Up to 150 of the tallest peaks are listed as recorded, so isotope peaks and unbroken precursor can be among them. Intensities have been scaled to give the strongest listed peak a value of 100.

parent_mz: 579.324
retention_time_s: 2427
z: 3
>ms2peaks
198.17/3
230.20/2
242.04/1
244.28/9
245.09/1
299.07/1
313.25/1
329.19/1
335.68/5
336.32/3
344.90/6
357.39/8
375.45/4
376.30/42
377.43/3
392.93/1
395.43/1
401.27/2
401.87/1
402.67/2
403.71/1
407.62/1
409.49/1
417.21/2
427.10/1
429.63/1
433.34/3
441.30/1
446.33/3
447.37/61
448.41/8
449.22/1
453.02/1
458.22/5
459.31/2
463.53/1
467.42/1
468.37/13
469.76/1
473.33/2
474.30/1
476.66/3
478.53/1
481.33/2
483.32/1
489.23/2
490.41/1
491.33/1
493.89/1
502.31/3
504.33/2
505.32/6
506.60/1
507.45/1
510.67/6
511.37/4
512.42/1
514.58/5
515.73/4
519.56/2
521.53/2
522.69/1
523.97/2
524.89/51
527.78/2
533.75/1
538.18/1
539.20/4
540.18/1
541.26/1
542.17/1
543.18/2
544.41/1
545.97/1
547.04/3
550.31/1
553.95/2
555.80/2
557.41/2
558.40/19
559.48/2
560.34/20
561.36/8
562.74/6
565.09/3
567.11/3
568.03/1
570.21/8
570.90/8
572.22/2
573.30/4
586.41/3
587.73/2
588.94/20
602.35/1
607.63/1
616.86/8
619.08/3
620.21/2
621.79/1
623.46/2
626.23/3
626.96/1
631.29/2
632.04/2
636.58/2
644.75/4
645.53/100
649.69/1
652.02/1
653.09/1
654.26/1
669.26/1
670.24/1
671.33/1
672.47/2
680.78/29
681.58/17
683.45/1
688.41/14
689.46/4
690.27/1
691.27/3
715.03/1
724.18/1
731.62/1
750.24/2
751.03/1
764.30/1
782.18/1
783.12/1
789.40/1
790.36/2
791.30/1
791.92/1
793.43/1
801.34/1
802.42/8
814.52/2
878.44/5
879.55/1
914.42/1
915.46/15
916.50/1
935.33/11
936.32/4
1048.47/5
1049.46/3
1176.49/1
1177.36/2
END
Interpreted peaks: 376.30 y1, 447.37 y2, 560.34 y3, 688.41 y4, 401.27 y5²⁺, 878.44 b5, 935.33 b6, 468.37 b6²⁺, 1048.47 b7, 524.89 b7²⁺, 588.94 b8²⁺, 645.53 b9²⁺, 377.43 y1 isotope, 448.41 y2 isotope, 561.36 y3 isotope, 879.55 b5 isotope, 936.32 b6 isotope, 1049.46 b7 isotope
Proposed peptide: (tmt)-EEMMQGIQIAK(tmt) - 0.90
PTMs: a TMT 6/10/11-plex tag on the N-terminus and a TMT 6/10/11-plex tag on K11; Bond coverage: 6 of 10; Protein match: Kinesin-like protein KIF14 (KIF14, Q15058); Protein's organism: Homo sapiens; Precursor neutral mass: 1734.950 Da; Stretches of unproven order: E1-Q5

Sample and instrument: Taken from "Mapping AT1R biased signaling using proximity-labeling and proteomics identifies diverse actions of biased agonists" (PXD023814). Sampled organism(s): Homo sapiens. Proteins were digested with trypsin. The fragments were produced by CID. Expect fragment mass errors of up to 0.5 m/z.